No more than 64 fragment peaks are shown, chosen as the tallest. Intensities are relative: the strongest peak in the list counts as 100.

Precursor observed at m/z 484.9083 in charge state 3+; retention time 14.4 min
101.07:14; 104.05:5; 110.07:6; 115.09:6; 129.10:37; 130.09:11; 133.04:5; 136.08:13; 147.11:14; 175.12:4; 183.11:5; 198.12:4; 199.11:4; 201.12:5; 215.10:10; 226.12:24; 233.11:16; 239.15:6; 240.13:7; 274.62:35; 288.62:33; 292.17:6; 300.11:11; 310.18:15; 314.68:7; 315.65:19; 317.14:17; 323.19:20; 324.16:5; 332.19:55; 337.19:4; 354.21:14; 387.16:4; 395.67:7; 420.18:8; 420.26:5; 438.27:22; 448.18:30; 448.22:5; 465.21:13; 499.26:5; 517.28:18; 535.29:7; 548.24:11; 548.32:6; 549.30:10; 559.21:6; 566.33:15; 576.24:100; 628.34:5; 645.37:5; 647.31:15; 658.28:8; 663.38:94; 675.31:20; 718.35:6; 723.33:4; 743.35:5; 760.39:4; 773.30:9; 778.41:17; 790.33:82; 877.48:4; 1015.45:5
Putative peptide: C[Carbamidomethyl]RMQVDPQKYK
Conf.: high
Modifications: carbamidomethylation on C1 | Monoisotopic mass: 1451.7013 Da | Precursor mass error: +1.2 ppm | Backbone bonds with an ion: 9 of 10 | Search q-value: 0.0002 | Source protein: Solute carrier family 25 member 3 (SLC25A3, Q00325) | Position in protein: 91-101 | Observed mass: 1451.703 Da
Peak identities:
ion	m/z
imm(Q)	101.07
imm(M)	104.05
y(1)-H2O	129.10
y(1)-NH3	130.09
a(1)	133.04
imm(Y)	136.08
y(1)	147.11
int. PQ-CO	198.12
int. VD	215.10
int. PQ	226.12
b(4)++	288.62
y(2)-H2O	292.17
b(2)-NH3	300.11
y(2)	310.18
b(2)	317.14
y(5)++	332.19
int. PQK	354.21
b(6)-NH3++	387.16
b(6)++	395.67
a(3)	420.18
y(3)-H2O	420.26
y(3)	438.27
b(3)	448.18
int. PQKY	517.28
a(4)	548.24
y(4)-H2O	548.32
y(4)-NH3	549.30
b(4)-NH3	559.21
y(4)	566.33
b(4)	576.24
a(5)	647.31
b(5)-NH3	658.28
y(5)	663.38
b(5)	675.31
y(6)-H2O	760.39
b(6)-NH3	773.30
y(6)	778.41
b(6)	790.33
y(7)	877.48
b(8)	1015.45

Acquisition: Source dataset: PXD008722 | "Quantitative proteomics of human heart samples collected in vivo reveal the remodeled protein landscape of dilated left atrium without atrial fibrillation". The specimen is from Homo sapiens. Experimental condition: material: right atrium biopsy; clinical group: mitral valve regurgitation; fraction: 7. Digestion: trypsin. Recorded with HCD fragmentation (instrument: Q Exactive).